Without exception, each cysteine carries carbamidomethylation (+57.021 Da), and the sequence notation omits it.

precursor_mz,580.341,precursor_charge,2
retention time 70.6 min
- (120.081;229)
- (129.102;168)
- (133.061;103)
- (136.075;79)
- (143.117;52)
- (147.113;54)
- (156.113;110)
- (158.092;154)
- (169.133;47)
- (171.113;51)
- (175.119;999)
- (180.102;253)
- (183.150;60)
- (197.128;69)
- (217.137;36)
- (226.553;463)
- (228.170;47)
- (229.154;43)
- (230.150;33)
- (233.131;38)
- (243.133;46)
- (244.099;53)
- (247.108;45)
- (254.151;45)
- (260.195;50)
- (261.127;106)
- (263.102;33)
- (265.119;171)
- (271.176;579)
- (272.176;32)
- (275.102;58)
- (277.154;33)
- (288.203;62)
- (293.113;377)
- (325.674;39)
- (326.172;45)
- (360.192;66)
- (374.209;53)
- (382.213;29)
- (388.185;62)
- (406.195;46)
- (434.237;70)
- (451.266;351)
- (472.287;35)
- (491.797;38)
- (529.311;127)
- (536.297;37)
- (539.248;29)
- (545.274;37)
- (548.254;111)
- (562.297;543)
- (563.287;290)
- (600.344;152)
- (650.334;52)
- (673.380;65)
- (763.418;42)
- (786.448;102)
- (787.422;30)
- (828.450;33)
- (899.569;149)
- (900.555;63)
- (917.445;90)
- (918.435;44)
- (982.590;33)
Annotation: 129.102 is y1-18, 147.113 is y1, 197.128 is b2-64, 233.131 is a2, 260.195 is y2, 261.127 is b2, 374.209 is b3, 673.380 is y6, 899.569 is y8, 982.590 is y9-64
Suggested sequence: IM[+15.9949]LIENGILK, 90%
Modifications: oxidation on M2; Chemical formula: C52H94N12O15S; Calculated mass: 1158.6682 Da; Matched intensity: 10%; Cleavages seen: 5 of 9; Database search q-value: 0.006; Species: Fervidobacterium changbaicum; Order taken from the database: I1-M2, E5-I8

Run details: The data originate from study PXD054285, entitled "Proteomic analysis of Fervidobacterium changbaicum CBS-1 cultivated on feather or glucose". The specimen is from Fervidobacterium changbaicum. The sample: strain: CBS-1; genome: CP026721. The protease here was trypsin. Instrument | Orbitrap Exploris 480.